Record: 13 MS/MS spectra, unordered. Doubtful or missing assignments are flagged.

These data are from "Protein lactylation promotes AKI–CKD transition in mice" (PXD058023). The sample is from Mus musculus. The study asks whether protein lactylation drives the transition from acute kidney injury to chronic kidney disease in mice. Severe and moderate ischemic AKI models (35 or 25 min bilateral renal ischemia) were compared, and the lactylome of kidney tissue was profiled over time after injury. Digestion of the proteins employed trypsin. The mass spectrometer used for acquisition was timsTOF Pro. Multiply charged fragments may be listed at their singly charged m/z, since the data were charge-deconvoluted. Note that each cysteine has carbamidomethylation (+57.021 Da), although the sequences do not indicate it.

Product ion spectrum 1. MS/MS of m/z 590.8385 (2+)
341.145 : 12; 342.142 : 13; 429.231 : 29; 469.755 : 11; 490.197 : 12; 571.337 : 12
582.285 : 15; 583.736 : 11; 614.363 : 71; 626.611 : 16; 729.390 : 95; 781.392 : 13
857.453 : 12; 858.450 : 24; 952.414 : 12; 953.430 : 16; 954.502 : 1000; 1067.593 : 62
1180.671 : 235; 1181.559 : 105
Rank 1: LLPQDPQK[hydroxyisobutyryl]R - 85%
Peaks accounted for:
341.145 : 12 <internal PQD>; 342.142 : 13 <?>; 429.231 : 29 <y6 2+>; 469.755 : 11 <?>; 490.197 : 12 <?>; 571.337 : 12 <?>
582.285 : 15 <?>; 583.736 : 11 <?>; 614.363 : 71 <y4>; 626.611 : 16 <?>; 729.390 : 95 <y5>; 781.392 : 13 <?>
857.453 : 12 <y6>; 858.450 : 24 <?>; 952.414 : 12 <?>; 953.430 : 16 <?>; 954.502 : 1000 <y7>; 1067.593 : 62 <y8>
1180.671 : 235 <precursor>; 1181.559 : 105 <?>

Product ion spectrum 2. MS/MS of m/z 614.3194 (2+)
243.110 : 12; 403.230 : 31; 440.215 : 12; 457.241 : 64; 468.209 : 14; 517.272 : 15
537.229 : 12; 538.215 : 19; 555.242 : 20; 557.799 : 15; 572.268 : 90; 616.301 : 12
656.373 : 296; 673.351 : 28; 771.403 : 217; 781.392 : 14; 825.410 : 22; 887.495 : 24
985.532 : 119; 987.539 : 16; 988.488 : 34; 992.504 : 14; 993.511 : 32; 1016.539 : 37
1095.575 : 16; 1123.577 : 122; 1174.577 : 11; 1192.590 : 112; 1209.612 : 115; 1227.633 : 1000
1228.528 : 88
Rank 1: NQK[hydroxyisobutyryl]DPGVLDR - 40%
Peaks accounted for:
243.110 : 12 <b2>; 403.230 : 31 <y3>; 440.215 : 12 <b3-NH3>; 457.241 : 64 <b3>; 468.209 : 14 <?>; 517.272 : 15 <?>
537.229 : 12 <?>; 538.215 : 19 <?>; 555.242 : 20 <b4-NH3>; 557.799 : 15 <?>; 572.268 : 90 <b4>; 616.301 : 12 <?>
656.373 : 296 <y6>; 673.351 : 28 <?>; 771.403 : 217 <y7>; 781.392 : 14 <?>; 825.410 : 22 <b7>; 887.495 : 24 <?>
985.532 : 119 <y8>; 987.539 : 16 <?>; 988.488 : 34 <?>; 992.504 : 14 <?>; 993.511 : 32 <?>; 1016.539 : 37 <?>
1095.575 : 16 <y9-H2O>; 1123.577 : 122 <?>; 1174.577 : 11 <?>; 1192.590 : 112 <?>; 1209.612 : 115 <?>; 1227.633 : 1000 <precursor>
1228.528 : 88 <?>

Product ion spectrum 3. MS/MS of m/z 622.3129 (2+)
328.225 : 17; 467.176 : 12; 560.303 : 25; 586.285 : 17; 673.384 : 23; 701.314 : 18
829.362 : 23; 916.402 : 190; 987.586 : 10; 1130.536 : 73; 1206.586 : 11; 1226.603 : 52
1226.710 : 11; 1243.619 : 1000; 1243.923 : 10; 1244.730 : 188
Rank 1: IK[hydroxyisobutyryl]SQDFYEK - 90%
Peaks accounted for:
328.225 : 17 <b2>; 467.176 : 12 <?>; 560.303 : 25 <?>; 586.285 : 17 <y4>; 673.384 : 23 <?>; 701.314 : 18 <y5>
829.362 : 23 <y6>; 916.402 : 190 <y7>; 987.586 : 10 <?>; 1130.536 : 73 <y8>; 1206.586 : 11 <?>; 1226.603 : 52 <?>
1226.710 : 11 <?>; 1243.619 : 1000 <precursor>; 1243.923 : 10 <?>; 1244.730 : 188 <?>

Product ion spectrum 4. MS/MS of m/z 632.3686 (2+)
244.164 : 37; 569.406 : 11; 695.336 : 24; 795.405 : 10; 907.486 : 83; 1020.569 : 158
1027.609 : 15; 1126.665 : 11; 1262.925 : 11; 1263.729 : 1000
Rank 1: HVEK[hydroxyisobutyryl]DVLIPK - 85%
Peaks accounted for:
244.164 : 37 <y2>; 569.406 : 11 <y5>; 695.336 : 24 <b5>; 795.405 : 10 <?>; 907.486 : 83 <b7>; 1020.569 : 158 <b8>
1027.609 : 15 <y8>; 1126.665 : 11 <y9>; 1262.925 : 11 <?>; 1263.729 : 1000 <precursor>

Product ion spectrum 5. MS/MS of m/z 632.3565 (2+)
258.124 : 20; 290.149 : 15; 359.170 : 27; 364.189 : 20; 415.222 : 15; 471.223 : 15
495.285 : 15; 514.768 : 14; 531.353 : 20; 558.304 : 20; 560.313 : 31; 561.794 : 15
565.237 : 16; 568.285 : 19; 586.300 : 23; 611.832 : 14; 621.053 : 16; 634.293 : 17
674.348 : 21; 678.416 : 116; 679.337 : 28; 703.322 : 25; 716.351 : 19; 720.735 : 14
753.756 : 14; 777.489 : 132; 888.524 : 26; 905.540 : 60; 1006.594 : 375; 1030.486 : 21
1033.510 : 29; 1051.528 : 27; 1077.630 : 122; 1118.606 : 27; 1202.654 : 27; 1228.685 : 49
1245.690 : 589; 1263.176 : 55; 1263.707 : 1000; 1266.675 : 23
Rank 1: WATQVFK[hydroxyisobutyryl]GLK - 60% / WATQVFKGLK[hydroxyisobutyryl] - 25%
The doubt is over which residue is modified.
Peaks accounted for (top candidate):
258.124 : 20 <b2>; 290.149 : 15 <?>; 359.170 : 27 <b3>; 364.189 : 20 <?>; 415.222 : 15 <?>; 471.223 : 15 <?>
495.285 : 15 <y8-NH3 2+>; 514.768 : 14 <?>; 531.353 : 20 <y4>; 558.304 : 20 <a5>; 560.313 : 31 <?>; 561.794 : 15 <?>
565.237 : 16 <?>; 568.285 : 19 <b5-H2O>; 586.300 : 23 <b5>; 611.832 : 14 <?>; 621.053 : 16 <?>; 634.293 : 17 <?>
674.348 : 21 <?>; 678.416 : 116 <y5>; 679.337 : 28 <?>; 703.322 : 25 <?>; 716.351 : 19 <b6-NH3>; 720.735 : 14 <?>
753.756 : 14 <?>; 777.489 : 132 <y6>; 888.524 : 26 <y7-NH3>; 905.540 : 60 <y7>; 1006.594 : 375 <y8>; 1030.486 : 21 <?>
1033.510 : 29 <?>; 1051.528 : 27 <?>; 1077.630 : 122 <y9>; 1118.606 : 27 <?>; 1202.654 : 27 <?>; 1228.685 : 49 <?>
1245.690 : 589 <?>; 1263.176 : 55 <?>; 1263.707 : 1000 <precursor>; 1266.675 : 23 <?>

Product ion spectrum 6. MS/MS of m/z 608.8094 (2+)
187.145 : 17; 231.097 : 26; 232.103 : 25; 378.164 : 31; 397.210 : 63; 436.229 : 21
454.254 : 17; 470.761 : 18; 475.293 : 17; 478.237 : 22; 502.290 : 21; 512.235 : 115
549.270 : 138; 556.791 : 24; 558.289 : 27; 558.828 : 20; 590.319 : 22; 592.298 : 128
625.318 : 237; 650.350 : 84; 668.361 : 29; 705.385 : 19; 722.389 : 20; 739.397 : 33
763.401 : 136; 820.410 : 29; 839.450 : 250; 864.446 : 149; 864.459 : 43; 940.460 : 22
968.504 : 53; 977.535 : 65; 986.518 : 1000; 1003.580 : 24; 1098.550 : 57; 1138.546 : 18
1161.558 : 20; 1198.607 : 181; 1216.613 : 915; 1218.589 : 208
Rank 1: TEFK[hydroxyisobutyryl]LDSYK - 90%
Peaks accounted for:
187.145 : 17 <?>; 231.097 : 26 <b2>; 232.103 : 25 <?>; 378.164 : 31 <b3>; 397.210 : 63 <y3>; 436.229 : 21 <?>
454.254 : 17 <?>; 470.761 : 18 <?>; 475.293 : 17 <internal FK[hydroxyisobutyryl]L>; 478.237 : 22 <?>; 502.290 : 21 <?>; 512.235 : 115 <y4>
549.270 : 138 <?>; 556.791 : 24 <?>; 558.289 : 27 <y8 2+>; 558.828 : 20 <?>; 590.319 : 22 <internal FK[hydroxyisobutyryl]LD>; 592.298 : 128 <b4>
625.318 : 237 <y5>; 650.350 : 84 <?>; 668.361 : 29 <?>; 705.385 : 19 <b5>; 722.389 : 20 <?>; 739.397 : 33 <?>
763.401 : 136 <?>; 820.410 : 29 <b6>; 839.450 : 250 <y6>; 864.446 : 149 <?>; 864.459 : 43 <?>; 940.460 : 22 <?>
968.504 : 53 <y7-H2O>; 977.535 : 65 <?>; 986.518 : 1000 <y7>; 1003.580 : 24 <?>; 1098.550 : 57 <y8-NH3>; 1138.546 : 18 <?>
1161.558 : 20 <?>; 1198.607 : 181 <?>; 1216.613 : 915 <precursor>; 1218.589 : 208 <?>

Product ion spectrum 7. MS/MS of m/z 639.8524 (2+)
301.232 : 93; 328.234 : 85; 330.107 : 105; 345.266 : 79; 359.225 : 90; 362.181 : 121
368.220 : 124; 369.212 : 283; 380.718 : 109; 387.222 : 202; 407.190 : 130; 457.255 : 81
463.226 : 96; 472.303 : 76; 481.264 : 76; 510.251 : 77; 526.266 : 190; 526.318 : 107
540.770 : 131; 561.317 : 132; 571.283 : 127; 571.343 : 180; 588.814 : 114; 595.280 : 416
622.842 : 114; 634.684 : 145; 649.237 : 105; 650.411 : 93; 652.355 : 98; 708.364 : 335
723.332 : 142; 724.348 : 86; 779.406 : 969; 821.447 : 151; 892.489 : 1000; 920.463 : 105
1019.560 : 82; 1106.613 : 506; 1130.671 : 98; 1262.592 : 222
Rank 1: ATK[hydroxyisobutyryl]IAIDTGFR - 90%
Peaks accounted for:
301.232 : 93 <?>; 328.234 : 85 <?>; 330.107 : 105 <?>; 345.266 : 79 <?>; 359.225 : 90 <a3>; 362.181 : 121 <y3-NH3>
368.220 : 124 <?>; 369.212 : 283 <b3-H2O>; 380.718 : 109 <?>; 387.222 : 202 <b3>; 407.190 : 130 <?>; 457.255 : 81 <?>
463.226 : 96 <y4-NH3>; 472.303 : 76 <?>; 481.264 : 76 <?>; 510.251 : 77 <?>; 526.266 : 190 <?>; 526.318 : 107 <?>
540.770 : 131 <?>; 561.317 : 132 <?>; 571.283 : 127 <?>; 571.343 : 180 <b5>; 588.814 : 114 <?>; 595.280 : 416 <y5>
622.842 : 114 <?>; 634.684 : 145 <?>; 649.237 : 105 <?>; 650.411 : 93 <?>; 652.355 : 98 <?>; 708.364 : 335 <y6>
723.332 : 142 <?>; 724.348 : 86 <?>; 779.406 : 969 <y7>; 821.447 : 151 <?>; 892.489 : 1000 <y8>; 920.463 : 105 <?>
1019.560 : 82 <?>; 1106.613 : 506 <y9>; 1130.671 : 98 <?>; 1262.592 : 222 <?>

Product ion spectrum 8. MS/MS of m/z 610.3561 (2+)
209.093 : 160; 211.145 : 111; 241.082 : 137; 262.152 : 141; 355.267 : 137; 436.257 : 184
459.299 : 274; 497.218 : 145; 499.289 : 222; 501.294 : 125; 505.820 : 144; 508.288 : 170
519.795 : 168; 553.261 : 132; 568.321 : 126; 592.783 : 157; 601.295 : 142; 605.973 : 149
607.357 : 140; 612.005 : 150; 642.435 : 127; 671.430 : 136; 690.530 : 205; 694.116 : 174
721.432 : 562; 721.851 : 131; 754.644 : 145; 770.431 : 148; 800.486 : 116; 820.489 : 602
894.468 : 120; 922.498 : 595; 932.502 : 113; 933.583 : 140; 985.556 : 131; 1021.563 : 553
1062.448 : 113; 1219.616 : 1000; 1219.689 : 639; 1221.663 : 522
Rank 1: VVVFLK[hydroxyisobutyryl]DASR - 40%
Peaks accounted for:
209.093 : 160 <?>; 211.145 : 111 <?>; 241.082 : 137 <?>; 262.152 : 141 <y2>; 355.267 : 137 <?>; 436.257 : 184 <?>
459.299 : 274 <?>; 497.218 : 145 <?>; 499.289 : 222 <?>; 501.294 : 125 <?>; 505.820 : 144 <?>; 508.288 : 170 <?>
519.795 : 168 <?>; 553.261 : 132 <?>; 568.321 : 126 <?>; 592.783 : 157 <?>; 601.295 : 142 <?>; 605.973 : 149 <?>
607.357 : 140 <?>; 612.005 : 150 <?>; 642.435 : 127 <?>; 671.430 : 136 <?>; 690.530 : 205 <?>; 694.116 : 174 <?>
721.432 : 562 <?>; 721.851 : 131 <?>; 754.644 : 145 <?>; 770.431 : 148 <?>; 800.486 : 116 <?>; 820.489 : 602 <?>
894.468 : 120 <?>; 922.498 : 595 <y7>; 932.502 : 113 <?>; 933.583 : 140 <?>; 985.556 : 131 <?>; 1021.563 : 553 <y8>
1062.448 : 113 <?>; 1219.616 : 1000 <?>; 1219.689 : 639 <?>; 1221.663 : 522 <?>

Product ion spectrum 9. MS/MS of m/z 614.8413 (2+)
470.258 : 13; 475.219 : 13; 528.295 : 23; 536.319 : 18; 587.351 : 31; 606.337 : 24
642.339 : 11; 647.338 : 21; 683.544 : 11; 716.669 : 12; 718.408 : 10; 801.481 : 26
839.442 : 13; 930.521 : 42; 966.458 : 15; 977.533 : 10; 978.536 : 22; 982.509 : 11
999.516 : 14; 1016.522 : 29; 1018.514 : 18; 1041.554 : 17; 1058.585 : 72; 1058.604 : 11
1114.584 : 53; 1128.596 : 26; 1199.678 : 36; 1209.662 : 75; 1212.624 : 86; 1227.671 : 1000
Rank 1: AVQEK[hydroxyisobutyryl]EALVR - 40%
Peaks accounted for:
470.258 : 13 <?>; 475.219 : 13 <?>; 528.295 : 23 <?>; 536.319 : 18 <?>; 587.351 : 31 <y5>; 606.337 : 24 <precursor-NH3 2+>
642.339 : 11 <b5>; 647.338 : 21 <?>; 683.544 : 11 <?>; 716.669 : 12 <?>; 718.408 : 10 <?>; 801.481 : 26 <y6>
839.442 : 13 <?>; 930.521 : 42 <y7>; 966.458 : 15 <?>; 977.533 : 10 <?>; 978.536 : 22 <?>; 982.509 : 11 <?>
999.516 : 14 <?>; 1016.522 : 29 <?>; 1018.514 : 18 <?>; 1041.554 : 17 <y8-NH3>; 1058.585 : 72 <y8>; 1058.604 : 11 <?>
1114.584 : 53 <?>; 1128.596 : 26 <?>; 1199.678 : 36 <?>; 1209.662 : 75 <?>; 1212.624 : 86 <?>; 1227.671 : 1000 <?>

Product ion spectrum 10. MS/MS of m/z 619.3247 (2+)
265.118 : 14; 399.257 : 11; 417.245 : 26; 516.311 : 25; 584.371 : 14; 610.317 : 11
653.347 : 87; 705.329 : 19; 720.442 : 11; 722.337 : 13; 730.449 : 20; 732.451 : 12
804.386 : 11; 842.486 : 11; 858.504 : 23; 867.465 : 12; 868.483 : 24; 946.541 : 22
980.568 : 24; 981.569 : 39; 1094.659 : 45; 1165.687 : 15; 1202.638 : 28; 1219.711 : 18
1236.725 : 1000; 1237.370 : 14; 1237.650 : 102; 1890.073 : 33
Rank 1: EYSQK[hydroxyisobutyryl]VLER - 40%
Peaks accounted for:
265.118 : 14 <a2>; 399.257 : 11 <?>; 417.245 : 26 <y3>; 516.311 : 25 <y4>; 584.371 : 14 <?>; 610.317 : 11 <precursor-H2O 2+>
653.347 : 87 <?>; 705.329 : 19 <?>; 720.442 : 11 <?>; 722.337 : 13 <b5>; 730.449 : 20 <y5>; 732.451 : 12 <?>
804.386 : 11 <b6-NH3>; 842.486 : 11 <?>; 858.504 : 23 <y6>; 867.465 : 12 <?>; 868.483 : 24 <?>; 946.541 : 22 <?>
980.568 : 24 <?>; 981.569 : 39 <?>; 1094.659 : 45 <?>; 1165.687 : 15 <?>; 1202.638 : 28 <?>; 1219.711 : 18 <?>
1236.725 : 1000 <?>; 1237.370 : 14 <?>; 1237.650 : 102 <precursor>; 1890.073 : 33 <?>

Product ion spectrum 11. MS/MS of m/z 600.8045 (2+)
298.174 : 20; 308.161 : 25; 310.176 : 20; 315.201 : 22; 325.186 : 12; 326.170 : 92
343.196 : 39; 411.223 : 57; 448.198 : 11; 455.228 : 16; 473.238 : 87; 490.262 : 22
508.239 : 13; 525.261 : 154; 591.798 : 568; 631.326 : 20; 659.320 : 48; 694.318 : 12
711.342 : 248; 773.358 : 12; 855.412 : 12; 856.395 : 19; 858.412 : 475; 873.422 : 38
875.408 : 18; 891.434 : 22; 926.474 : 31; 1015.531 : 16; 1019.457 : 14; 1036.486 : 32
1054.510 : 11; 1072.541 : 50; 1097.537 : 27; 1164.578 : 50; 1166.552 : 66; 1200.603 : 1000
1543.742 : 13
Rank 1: QK[hydroxyisobutyryl]FWNTYK - 90%
Peaks accounted for:
298.174 : 20 <?>; 308.161 : 25 <?>; 310.176 : 20 <y2>; 315.201 : 22 <a2>; 325.186 : 12 <b2-H2O>; 326.170 : 92 <b2-NH3>
343.196 : 39 <b2>; 411.223 : 57 <y3>; 448.198 : 11 <internal FWN>; 455.228 : 16 <?>; 473.238 : 87 <b3-NH3>; 490.262 : 22 <b3>
508.239 : 13 <y4-NH3>; 525.261 : 154 <y4>; 591.798 : 568 <precursor-H2O 2+>; 631.326 : 20 <?>; 659.320 : 48 <b4-NH3>; 694.318 : 12 <y5-NH3>
711.342 : 248 <y5>; 773.358 : 12 <b5-NH3>; 855.412 : 12 <?>; 856.395 : 19 <?>; 858.412 : 475 <y6>; 873.422 : 38 <b6-H2O>
875.408 : 18 <?>; 891.434 : 22 <b6>; 926.474 : 31 <?>; 1015.531 : 16 <?>; 1019.457 : 14 <?>; 1036.486 : 32 <b7-H2O>
1054.510 : 11 <b7>; 1072.541 : 50 <y7>; 1097.537 : 27 <?>; 1164.578 : 50 <?>; 1166.552 : 66 <?>; 1200.603 : 1000 <precursor>
1543.742 : 13 <?>

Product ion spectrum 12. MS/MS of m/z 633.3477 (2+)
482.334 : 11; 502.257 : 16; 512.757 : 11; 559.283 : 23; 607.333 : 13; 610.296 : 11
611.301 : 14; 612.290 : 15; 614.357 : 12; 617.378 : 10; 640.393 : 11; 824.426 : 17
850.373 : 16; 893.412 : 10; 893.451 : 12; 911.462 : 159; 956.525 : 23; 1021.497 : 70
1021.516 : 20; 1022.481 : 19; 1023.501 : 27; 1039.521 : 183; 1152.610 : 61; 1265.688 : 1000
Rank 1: LLQSK[hydroxyisobutyryl]YHYK - 90%
Peaks accounted for:
482.334 : 11 <?>; 502.257 : 16 <?>; 512.757 : 11 <?>; 559.283 : 23 <?>; 607.333 : 13 <?>; 610.296 : 11 <y4>
611.301 : 14 <?>; 612.290 : 15 <?>; 614.357 : 12 <?>; 617.378 : 10 <?>; 640.393 : 11 <?>; 824.426 : 17 <y5>
850.373 : 16 <?>; 893.412 : 10 <?>; 893.451 : 12 <y6-H2O>; 911.462 : 159 <y6>; 956.525 : 23 <b7>; 1021.497 : 70 <?>
1021.516 : 20 <y7-H2O>; 1022.481 : 19 <y7-NH3>; 1023.501 : 27 <?>; 1039.521 : 183 <y7>; 1152.610 : 61 <y8>; 1265.688 : 1000 <precursor>

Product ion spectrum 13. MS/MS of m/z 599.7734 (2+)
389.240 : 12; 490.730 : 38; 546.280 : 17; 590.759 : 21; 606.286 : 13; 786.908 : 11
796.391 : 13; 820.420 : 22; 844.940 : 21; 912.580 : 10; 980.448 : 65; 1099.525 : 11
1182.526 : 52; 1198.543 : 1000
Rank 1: SMCK[hydroxyisobutyryl]GCLEK - 40%
Peaks accounted for:
389.240 : 12 <y3>; 490.730 : 38 <y7 2+>; 546.280 : 17 <?>; 590.759 : 21 <precursor-H2O 2+>; 606.286 : 13 <y5>; 786.908 : 11 <?>
796.391 : 13 <?>; 820.420 : 22 <y6>; 844.940 : 21 <?>; 912.580 : 10 <?>; 980.448 : 65 <y7>; 1099.525 : 11 <?>
1182.526 : 52 <?>; 1198.543 : 1000 <?>